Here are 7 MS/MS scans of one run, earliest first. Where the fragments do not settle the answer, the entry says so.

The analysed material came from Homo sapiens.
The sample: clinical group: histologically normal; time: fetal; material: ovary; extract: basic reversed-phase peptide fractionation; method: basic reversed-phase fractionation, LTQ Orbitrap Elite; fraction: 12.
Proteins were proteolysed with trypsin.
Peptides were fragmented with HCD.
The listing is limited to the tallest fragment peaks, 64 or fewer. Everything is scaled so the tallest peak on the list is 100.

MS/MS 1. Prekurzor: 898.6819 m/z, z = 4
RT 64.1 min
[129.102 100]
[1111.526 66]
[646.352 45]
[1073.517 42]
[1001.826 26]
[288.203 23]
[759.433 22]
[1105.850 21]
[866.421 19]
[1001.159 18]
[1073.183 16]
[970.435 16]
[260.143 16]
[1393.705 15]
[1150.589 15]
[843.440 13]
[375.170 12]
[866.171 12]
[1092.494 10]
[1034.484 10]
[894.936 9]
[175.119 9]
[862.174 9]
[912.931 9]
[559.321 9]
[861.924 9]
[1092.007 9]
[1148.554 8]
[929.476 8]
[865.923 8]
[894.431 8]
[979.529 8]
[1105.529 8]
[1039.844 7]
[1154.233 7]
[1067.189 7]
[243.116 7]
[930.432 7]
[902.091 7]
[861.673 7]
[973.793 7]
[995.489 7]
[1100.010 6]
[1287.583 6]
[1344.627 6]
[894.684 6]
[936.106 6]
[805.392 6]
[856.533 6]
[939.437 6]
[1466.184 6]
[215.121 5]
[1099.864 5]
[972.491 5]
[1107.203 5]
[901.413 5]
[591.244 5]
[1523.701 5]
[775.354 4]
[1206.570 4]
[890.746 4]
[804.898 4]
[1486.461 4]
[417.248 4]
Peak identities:
| m/z | ion |
|---|---|
| 175.119 | y1 +R |
| 288.203 | y2 +L |
| 417.248 | y3 +E |
| 559.321 | y5 +AA |
| 646.352 | y6 +S |
| 759.433 | y7 +I |
| 979.529 | y9 +GY |
| 1150.589 | y11 +GN |
| 1393.705 | y13 +KD |
| 1001.159 | y26+++ |
| 1073.183 | y28+++ +TD |
| 1111.526 | y29+++ +D |
| 1154.233 | y30+++ +K |
| 865.923 | y30++++ |
| 260.143 | b2 +MK |
| 375.170 | b3 +D |
| 591.244 | b5 +TD |
| 1100.010 | b18++ |
| 890.746 | b23+++ |
| 243.116 | b2-NH3 |
| 894.431 | p-NH3++++ |
| 866.171 | y30++++ 13C |
| 866.421 | y30++++ 13C2 |
| 894.684 | p-NH3++++ 13C |
| 894.936 | p-NH3++++ 13C2 |
| 1073.517 | y28+++ 13C |
Peptide call: MKDTDSEEEIREAFRVFDKDGNGYISAAELR
Conf.: fairly high, 90%
Order taken from the database: T4-D5, S6-D18, K19-D20, G21-N22

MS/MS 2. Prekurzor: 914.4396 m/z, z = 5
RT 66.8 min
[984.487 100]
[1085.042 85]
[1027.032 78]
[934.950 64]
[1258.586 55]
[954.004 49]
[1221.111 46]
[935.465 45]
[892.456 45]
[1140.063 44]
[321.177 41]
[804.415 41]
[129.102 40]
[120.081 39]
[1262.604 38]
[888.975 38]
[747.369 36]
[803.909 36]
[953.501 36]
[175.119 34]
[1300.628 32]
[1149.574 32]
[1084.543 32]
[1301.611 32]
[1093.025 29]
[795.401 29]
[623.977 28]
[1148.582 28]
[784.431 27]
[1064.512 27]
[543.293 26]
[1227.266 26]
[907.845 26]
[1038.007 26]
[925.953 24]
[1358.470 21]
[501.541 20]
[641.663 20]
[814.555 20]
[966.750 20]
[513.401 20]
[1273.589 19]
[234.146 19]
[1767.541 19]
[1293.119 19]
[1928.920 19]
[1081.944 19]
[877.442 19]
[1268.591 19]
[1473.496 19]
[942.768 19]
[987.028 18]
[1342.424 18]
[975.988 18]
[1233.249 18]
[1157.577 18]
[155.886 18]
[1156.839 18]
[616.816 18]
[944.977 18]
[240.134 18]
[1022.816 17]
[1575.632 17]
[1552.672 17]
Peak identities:
| m/z | ion |
|---|---|
| 234.146 | y2 +SK |
| 321.177 | y3 +S |
| 888.975 | y15++ |
| 953.501 | y16++ +E |
| 1027.032 | y17++ +F |
| 1084.543 | y18++ +D |
| 795.401 | y20+++ +SQ(+0.98) |
| 1221.111 | y21++ +G |
| 1233.249 | y31+++ |
| 543.293 | b4 |
| 784.431 | b6 +QL |
| 747.369 | b12++ |
| 803.909 | b13++ +L |
| 877.442 | b14++ +F |
| 934.950 | b15++ +D |
| 984.487 | b16++ +V |
| 1064.512 | b17++ +C(+57.02) |
| 1093.025 | b18++ +G |
| 1258.586 | b21++ +SQ(+0.98)D |
| 129.102 | y1-H2O |
| 944.977 | y16-NH3++ |
| 1140.063 | y19-H2O++ |
| 925.953 | b15-H2O++ |
| 975.988 | b16-NH3++ |
| 120.081 | F immonium |
| 804.415 | b13++ 13C |
| 954.004 | y16++ 13C |
Peptide call: RKEEQLSSYEDKLFDVC(+57.02)GSQ(+0.98)DFESDLDRLKEEIEKSSK
Conf.: medium, 65%
Alternatives: RKEEQLSSYEDKLFDVC(+57.02)GSQDFESDLDRLKEEIEKSSK with an M+1 precursor (very low, 25%)
Deamidation and a 13C precursor both add about 1 Da.
Source protein: DNA repair protein RAD50 (RAD50, Q92878)

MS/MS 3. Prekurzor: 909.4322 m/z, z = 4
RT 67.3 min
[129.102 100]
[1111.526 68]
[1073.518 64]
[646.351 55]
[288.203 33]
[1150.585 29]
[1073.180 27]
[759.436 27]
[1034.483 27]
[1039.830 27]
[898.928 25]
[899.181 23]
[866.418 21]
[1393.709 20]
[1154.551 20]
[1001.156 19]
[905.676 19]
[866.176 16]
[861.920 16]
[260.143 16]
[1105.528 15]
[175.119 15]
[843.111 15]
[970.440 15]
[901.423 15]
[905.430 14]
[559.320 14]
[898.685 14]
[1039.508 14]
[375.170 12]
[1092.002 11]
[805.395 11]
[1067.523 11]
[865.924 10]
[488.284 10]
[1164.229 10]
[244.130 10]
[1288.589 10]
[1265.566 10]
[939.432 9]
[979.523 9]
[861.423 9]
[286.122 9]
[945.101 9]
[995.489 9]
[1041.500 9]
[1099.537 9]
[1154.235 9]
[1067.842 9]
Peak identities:
| m/z | ion |
|---|---|
| 175.119 | y1 +R |
| 288.203 | y2 +L |
| 488.284 | y4 +AE |
| 559.320 | y5 +A |
| 646.351 | y6 +S |
| 759.436 | y7 +I |
| 979.523 | y9 +GY |
| 1150.585 | y11 +GN |
| 1393.709 | y13 +KD |
| 843.111 | y22+++ |
| 1001.156 | y26+++ |
| 1039.508 | y27+++ +D |
| 1073.180 | y28+++ +T |
| 1111.526 | y29+++ +D |
| 1154.235 | y30+++ +K |
| 865.924 | y30++++ |
| 286.122 | b2-NH3 |
| 866.176 | y30++++ 13C |
| 1073.518 | y28+++ 13C |
Peptide call: (+43.01)-MKDTDSEEEIREAFRVFDKDGNGYISAAELR
Conf.: high, 98%
Order taken from the database: S6-E9, I10-D18, K19-D20, G21-N22, G23-Y24, A28-E29

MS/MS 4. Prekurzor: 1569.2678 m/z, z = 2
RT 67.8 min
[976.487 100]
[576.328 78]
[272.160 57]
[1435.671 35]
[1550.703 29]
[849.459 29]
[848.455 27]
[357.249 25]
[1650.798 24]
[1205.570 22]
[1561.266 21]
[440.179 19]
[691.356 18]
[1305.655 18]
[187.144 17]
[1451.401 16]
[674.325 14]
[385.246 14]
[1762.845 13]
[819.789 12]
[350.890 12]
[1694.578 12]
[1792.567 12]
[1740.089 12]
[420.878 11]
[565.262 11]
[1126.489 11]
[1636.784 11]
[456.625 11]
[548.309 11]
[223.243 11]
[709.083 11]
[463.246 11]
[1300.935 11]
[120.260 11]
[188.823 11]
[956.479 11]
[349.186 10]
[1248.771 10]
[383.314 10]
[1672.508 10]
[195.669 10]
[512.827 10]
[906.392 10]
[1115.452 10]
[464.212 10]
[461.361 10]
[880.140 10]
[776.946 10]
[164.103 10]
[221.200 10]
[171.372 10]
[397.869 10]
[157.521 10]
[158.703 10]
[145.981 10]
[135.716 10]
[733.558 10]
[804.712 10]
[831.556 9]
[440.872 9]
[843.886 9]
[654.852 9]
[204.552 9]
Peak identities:
| m/z | ion |
|---|---|
| 463.246 | y3 +RC(+57.02)K |
| 576.328 | y4 +L |
| 691.356 | y5 +D |
| 976.487 | y8 +GVE |
| 1205.570 | y10 +ND |
| 1435.671 | y12 +MV |
| 1550.703 | y13 +D |
| 1762.845 | y15 +LV |
| 272.160 | b3 +TLG |
| 385.246 | b4 +L |
| 548.309 | b5 +Y |
| 848.455 | b8 +GKD |
| 674.325 | y5-NH3 |
| 187.144 | a2 |
| 357.249 | a4 |
| 349.186 | int YGK |
| 464.212 | int YGKD |
| 849.459 | b8 13C |
Peptide call: TLGLYGKDQQEAALVDMVNDGVEDLRC(+57.02)K
Conf.: fairly high, 90%
Source protein: Glutathione S-transferase P (GSTP1, P09211)
Order taken from the database: T1-G3, G6-D8, Q9-A13, L14-V15, M17-V18, N19-D20, G21-E23, R26-K28

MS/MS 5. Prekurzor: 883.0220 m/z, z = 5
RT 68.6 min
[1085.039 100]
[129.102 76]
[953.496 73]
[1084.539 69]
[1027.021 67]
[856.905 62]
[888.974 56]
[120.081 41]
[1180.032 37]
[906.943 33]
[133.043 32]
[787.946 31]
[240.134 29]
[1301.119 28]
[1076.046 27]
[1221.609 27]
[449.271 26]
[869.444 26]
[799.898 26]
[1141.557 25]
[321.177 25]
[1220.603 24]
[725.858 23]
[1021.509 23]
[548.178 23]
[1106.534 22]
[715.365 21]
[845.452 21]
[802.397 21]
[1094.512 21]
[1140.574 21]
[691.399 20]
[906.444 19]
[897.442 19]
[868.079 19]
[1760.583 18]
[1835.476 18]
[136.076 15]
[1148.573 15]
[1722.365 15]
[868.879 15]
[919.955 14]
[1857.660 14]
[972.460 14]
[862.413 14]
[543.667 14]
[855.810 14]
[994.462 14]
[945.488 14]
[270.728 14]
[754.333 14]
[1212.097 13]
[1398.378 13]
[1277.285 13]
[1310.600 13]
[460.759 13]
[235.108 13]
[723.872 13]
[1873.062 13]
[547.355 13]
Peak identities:
| m/z | ion |
|---|---|
| 321.177 | y3 +SSK |
| 449.271 | y4 +K |
| 691.399 | y6 +IE |
| 787.946 | y13++ |
| 845.452 | y14++ +D |
| 888.974 | y15++ +S |
| 953.496 | y16++ +E |
| 1027.021 | y17++ +F |
| 1084.539 | y18++ +D |
| 1148.573 | y19++ +Q |
| 1220.603 | y21++ +GS |
| 1106.534 | y28+++ |
| 715.365 | b6 |
| 802.397 | b7 +S |
| 1094.512 | b9 +YE |
| 725.858 | b12++ +DKL |
| 856.905 | b14++ +FD |
| 906.444 | b15++ +V |
| 1180.032 | b20++ |
| 129.102 | y1-H2O |
| 1076.046 | y18-NH3++ |
| 1212.097 | y21-NH3++ |
| 240.134 | b2-H2O |
| 897.442 | b15-H2O++ |
| 120.081 | F immonium |
| 133.043 | C(cam) immonium |
| 136.076 | Y immonium |
| 906.943 | b15++ 13C |
| 1085.039 | y18++ 13C |
Peptide call: KEEQLSSYEDKLFDVC(+57.02)GSQDFESDLDRLKEEIEKSSK
Conf.: fairly high, 90%
Source protein: DNA repair protein RAD50 (RAD50, Q92878)
Order taken from the database: K1-S6, Y8-E9, D10-L12, F13-D14, G17-S18, L25-E31, I32-E33, S35-K37

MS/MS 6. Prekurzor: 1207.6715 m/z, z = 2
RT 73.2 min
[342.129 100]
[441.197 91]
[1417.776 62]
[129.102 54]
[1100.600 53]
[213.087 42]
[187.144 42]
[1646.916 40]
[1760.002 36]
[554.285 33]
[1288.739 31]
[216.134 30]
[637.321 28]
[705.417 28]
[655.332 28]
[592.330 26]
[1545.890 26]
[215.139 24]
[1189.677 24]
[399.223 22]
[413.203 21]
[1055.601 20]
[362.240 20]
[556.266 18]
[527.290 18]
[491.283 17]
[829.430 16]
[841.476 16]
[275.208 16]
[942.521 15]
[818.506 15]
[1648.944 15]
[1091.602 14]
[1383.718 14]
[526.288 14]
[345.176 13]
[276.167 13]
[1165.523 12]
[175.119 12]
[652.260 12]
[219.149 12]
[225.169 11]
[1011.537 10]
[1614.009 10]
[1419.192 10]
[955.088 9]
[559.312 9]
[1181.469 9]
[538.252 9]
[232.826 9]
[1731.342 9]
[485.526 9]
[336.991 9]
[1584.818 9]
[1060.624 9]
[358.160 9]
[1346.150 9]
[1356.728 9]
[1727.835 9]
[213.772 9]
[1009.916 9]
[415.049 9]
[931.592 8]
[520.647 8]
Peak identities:
| m/z | ion |
|---|---|
| 275.208 | y2 +KK |
| 362.240 | y3 +S |
| 491.283 | y4 +E |
| 592.330 | y5 +T |
| 705.417 | y6 +L |
| 818.506 | y7 +I |
| 931.592 | y8 +L |
| 1060.624 | y9 +E |
| 1189.677 | y10 +E |
| 1288.739 | y11 +V |
| 1417.776 | y12 +E |
| 1545.890 | y13 +K |
| 1646.916 | y14 +T |
| 1760.002 | y15 +L |
| 1100.600 | y19++ |
| 215.139 | b2 +TL |
| 556.266 | b5 +PDE |
| 655.332 | b6 +V |
| 129.102 | y1-H2O |
| 1091.602 | y19-H2O++ |
| 538.252 | b5-H2O |
| 637.321 | b6-H2O |
| 187.144 | a2 |
| 213.087 | int PD |
| 216.134 | int SK |
| 342.129 | int PDE |
| 345.176 | int ESK |
| 358.160 | int EVE |
| 441.197 | int PDEV |
| 554.285 | int PDEVL |
Peptide call: TLPDEVLTKEVEELILTESKK
Conf.: high, 99%
Source protein: Apoptosis inhibitor 5 (API5, Q9BZZ5)
Order taken from the database: T1-L2, P3-E5

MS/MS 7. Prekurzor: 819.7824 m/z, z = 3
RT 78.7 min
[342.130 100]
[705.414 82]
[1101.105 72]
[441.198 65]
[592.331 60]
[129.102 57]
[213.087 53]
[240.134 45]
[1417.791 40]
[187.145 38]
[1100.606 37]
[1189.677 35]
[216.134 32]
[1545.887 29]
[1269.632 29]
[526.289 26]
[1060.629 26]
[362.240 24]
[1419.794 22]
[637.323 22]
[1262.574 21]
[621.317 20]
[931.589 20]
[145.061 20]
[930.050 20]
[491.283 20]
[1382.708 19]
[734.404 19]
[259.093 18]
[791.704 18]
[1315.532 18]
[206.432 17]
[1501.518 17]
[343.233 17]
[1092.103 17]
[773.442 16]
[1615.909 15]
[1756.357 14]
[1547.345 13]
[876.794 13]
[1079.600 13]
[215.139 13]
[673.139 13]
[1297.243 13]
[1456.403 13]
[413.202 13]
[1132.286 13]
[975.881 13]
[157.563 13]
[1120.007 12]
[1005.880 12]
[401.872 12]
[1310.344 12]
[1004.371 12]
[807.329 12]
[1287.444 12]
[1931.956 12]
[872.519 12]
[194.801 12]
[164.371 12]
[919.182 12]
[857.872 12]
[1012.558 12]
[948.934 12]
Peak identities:
| m/z | ion |
|---|---|
| 362.240 | y3 +SKK |
| 491.283 | y4 +E |
| 592.331 | y5 +T |
| 705.414 | y6 +L |
| 931.589 | y8 +LI |
| 1060.629 | y9 +E |
| 1189.677 | y10 +E |
| 1417.791 | y12 +EV |
| 1545.887 | y13 +K |
| 773.442 | y13++ |
| 930.050 | y16++ +VLT |
| 1100.606 | y19++ +PDE |
| 145.061 | b1 +(+43.01)-T |
| 129.102 | y1-H2O |
| 1092.103 | y19-NH3++ |
| 240.134 | b2-H2O |
| 342.130 | int PDE |
| 343.233 | int LTK |
| 441.198 | int PDEV |
| 1101.105 | y19++ 13C |
Peptide call: (+43.01)-TLPDEVLTKEVEELILTESKK
Conf.: high, 99%
Source protein: Apoptosis inhibitor 5 (API5, Q9BZZ5)
Order taken from the database: P3-E5, V6-T8, E10-V11, S19-K21